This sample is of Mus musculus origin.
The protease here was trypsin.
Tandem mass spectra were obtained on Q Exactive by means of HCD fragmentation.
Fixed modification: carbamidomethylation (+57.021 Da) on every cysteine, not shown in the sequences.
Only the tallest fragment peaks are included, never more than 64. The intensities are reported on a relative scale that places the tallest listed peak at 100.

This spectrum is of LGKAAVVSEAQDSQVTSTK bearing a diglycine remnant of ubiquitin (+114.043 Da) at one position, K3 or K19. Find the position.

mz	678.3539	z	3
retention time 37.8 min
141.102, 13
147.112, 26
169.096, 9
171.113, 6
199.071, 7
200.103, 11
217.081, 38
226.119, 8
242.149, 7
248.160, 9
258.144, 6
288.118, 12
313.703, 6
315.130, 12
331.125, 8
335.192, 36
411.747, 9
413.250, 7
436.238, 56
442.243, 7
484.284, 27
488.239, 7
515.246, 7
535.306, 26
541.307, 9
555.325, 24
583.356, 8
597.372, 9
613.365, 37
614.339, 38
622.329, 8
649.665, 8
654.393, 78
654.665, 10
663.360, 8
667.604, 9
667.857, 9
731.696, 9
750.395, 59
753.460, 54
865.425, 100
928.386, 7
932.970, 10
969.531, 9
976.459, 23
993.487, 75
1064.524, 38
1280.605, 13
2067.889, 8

Evidence: b6 at 654.393, y8 at 865.425 and y9 at 993.487. Fits K3. Does not fit K19. K3 bears the modification, and the peptide is LGK(gg)AAVVSEAQDSQVTSTK.

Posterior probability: 99%
Interpreted peaks: 147.112 -> y1, 248.160 -> y2, 335.192 -> y3, 436.238 -> y4, 535.306 -> y5, 663.360 -> y6, 750.395 -> y7, 865.425 -> y8, 993.487 -> y9, 1064.524 -> y10, 1280.605 -> y12, 171.113 -> b2, 413.250 -> b3, 484.284 -> b4, 555.325 -> b5, 654.393 -> b6, 753.460 -> b7, 969.531 -> b9, 976.459 -> y9-17, 488.239 -> y9-18^2, 411.747 -> b8-18^2, 199.071 -> int(SE-18), 200.103 -> int(AQ), 217.081 -> int(SE), 242.149 -> int(AAV), 288.118 -> int(SEA), 315.130 -> int(AQD), 331.125 -> int(QDS), 442.243 -> int(GK(gg)AA)